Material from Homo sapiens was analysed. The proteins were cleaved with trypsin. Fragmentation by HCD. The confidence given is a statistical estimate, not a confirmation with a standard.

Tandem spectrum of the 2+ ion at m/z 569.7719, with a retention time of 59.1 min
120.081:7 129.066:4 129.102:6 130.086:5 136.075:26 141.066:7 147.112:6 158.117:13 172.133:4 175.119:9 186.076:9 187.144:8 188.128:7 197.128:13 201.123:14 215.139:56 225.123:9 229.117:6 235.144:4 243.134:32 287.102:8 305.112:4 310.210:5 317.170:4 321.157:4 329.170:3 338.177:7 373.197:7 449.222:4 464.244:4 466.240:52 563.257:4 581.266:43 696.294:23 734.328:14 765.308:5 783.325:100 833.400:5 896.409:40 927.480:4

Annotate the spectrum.
783.325	y6
215.139	a2
466.240	y3
581.266	y4
896.409	y7
243.134	b2
136.075	immonium Y
696.294	y5
201.123	internal-IS
175.119	y1
225.123	b2-H2O
338.177	y2
765.308	y6-H2O
563.257	y4-H2O
321.157	y2-NH3

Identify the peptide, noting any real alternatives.
ELISDN[Deamidated]QYR
Match confidence: 0.98
Also possible: n/a

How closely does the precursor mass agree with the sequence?
The theoretical value, m/z 569.7724, yields a relative error of -0.9 ppm.

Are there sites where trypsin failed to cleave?
The peptide contains none.